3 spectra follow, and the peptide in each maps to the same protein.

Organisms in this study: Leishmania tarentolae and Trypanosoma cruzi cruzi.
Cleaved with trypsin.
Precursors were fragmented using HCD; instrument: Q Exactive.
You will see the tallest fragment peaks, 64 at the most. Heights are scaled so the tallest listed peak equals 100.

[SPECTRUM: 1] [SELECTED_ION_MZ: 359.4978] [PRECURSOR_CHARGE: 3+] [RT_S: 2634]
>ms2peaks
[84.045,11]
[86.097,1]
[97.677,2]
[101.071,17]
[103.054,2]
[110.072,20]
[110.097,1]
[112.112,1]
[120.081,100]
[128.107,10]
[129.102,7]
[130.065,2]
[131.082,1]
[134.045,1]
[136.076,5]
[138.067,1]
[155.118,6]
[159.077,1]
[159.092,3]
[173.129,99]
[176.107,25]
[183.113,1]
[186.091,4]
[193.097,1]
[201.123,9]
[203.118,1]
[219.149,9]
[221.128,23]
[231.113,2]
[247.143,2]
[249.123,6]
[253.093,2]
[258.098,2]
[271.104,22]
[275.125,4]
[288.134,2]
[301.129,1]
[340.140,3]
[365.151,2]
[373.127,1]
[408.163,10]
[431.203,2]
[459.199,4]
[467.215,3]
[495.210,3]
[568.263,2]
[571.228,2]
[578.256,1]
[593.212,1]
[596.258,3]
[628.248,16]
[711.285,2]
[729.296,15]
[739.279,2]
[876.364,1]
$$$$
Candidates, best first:
1) TVFTGYHHD (0.99)
Annotated peaks: 110.072 [immonium H] | 120.081 [immonium F] | 131.082 [TG-CO internal] | 134.045 [y1] | 136.076 [immonium Y] | 159.077 [TG internal] | 173.129 [a2] | 183.113 [b2-H2O] | 201.123 [b2] | 219.149 [VF-CO internal] | 221.128 [FT-CO internal] | 231.113 [FT-H2O internal] | 247.143 [VF internal] | 249.123 [FT internal] | 253.093 [y2-H2O] | 271.104 [y2] | 275.125 [HH internal] | 301.129 [YH internal] | 365.151 [y6(2+)] | 408.163 [y3] | 459.199 [TGYH internal] | 495.210 [GYHH internal] | 571.228 [y4] | 628.248 [y5] | 711.285 [y6-H2O] | 729.296 [y6] | 876.364 [y7]

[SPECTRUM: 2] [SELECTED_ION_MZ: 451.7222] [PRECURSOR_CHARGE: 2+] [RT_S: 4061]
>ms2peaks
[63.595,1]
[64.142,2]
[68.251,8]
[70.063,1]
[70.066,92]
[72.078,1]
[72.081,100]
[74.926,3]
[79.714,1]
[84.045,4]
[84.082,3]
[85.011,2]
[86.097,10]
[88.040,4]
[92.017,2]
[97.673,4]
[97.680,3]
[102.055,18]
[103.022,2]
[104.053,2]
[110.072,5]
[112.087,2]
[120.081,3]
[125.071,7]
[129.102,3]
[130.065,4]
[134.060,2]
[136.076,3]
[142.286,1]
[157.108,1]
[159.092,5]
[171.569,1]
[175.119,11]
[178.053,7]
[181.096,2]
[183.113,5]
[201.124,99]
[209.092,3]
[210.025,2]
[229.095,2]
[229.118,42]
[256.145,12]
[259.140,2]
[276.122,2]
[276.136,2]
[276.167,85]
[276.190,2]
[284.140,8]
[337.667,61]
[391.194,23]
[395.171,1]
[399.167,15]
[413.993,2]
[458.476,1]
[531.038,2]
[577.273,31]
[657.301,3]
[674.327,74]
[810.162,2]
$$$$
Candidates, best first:
1) VEPWDTR (0.99)
Annotated peaks: 70.066 [immonium P] | 72.081 [immonium V] | 84.045 [immonium E-H2O] | 88.040 [immonium D] | 102.055 [immonium E] | 112.087 [immonium R-NH3] | 157.108 [y1-H2O] | 159.092 [immonium W] | 175.119 [y1] | 201.124 [a2] | 229.118 [b2] | 256.145 [PW-CO internal] | 259.140 [y2-NH3] | 276.167 [y2] | 284.140 [PW internal] | 337.667 [y5(2+)] | 391.194 [y3] | 399.167 [PWD internal] | 577.273 [y4] | 657.301 [y5-NH3] | 674.327 [y5]

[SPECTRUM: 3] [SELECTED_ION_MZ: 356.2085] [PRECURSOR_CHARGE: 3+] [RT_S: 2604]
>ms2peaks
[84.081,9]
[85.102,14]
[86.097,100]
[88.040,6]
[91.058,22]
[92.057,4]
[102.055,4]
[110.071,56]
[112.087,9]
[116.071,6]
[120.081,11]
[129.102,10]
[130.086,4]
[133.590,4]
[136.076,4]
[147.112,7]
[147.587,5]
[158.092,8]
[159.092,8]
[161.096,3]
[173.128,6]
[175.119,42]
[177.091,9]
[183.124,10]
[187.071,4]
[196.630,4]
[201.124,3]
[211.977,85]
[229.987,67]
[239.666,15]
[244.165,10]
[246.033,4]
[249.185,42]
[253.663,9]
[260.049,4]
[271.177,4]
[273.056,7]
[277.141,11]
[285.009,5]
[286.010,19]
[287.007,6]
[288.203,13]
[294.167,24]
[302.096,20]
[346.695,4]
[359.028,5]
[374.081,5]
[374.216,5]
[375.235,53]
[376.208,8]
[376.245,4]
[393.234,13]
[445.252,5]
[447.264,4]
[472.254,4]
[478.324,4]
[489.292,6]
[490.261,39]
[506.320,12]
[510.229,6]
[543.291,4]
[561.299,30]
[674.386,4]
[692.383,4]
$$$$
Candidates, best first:
1) HRVLADSLR (0.99)
Annotated peaks: 86.097 [immonium L/I] | 88.040 [immonium D] | 110.071 [immonium H] | 112.087 [immonium R-NH3] | 147.587 [b2(2+)] | 158.092 [y1-NH3] | 173.128 [SL-CO internal] | 175.119 [y1] | 187.071 [AD internal] | 201.124 [SL internal] | 253.663 [b4(2+)] | 271.177 [y2-NH3] | 277.141 [b2-NH3] | 288.203 [y2] | 294.167 [b2] | 346.695 [b6(2+)] | 375.235 [y3] | 376.208 [b3-NH3] | 393.234 [b3] | 472.254 [y4-H2O] | 478.324 [a4] | 489.292 [b4-NH3] | 490.261 [y4] | 506.320 [b4] | 543.291 [y5-H2O] | 561.299 [y5] | 674.386 [y6] | 692.383 [b6]

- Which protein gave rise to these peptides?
  Uncharacterized protein (LtaPh_2830000, A0A640KL84, Leishmania tarentolae).

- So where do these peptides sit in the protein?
  HRVLADSLR (58-66), VEPWDTR (77-83), TVFTGYHHD (161-169).

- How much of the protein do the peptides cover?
  The peptides cover 25 of the 169 residues, i.e. 15%.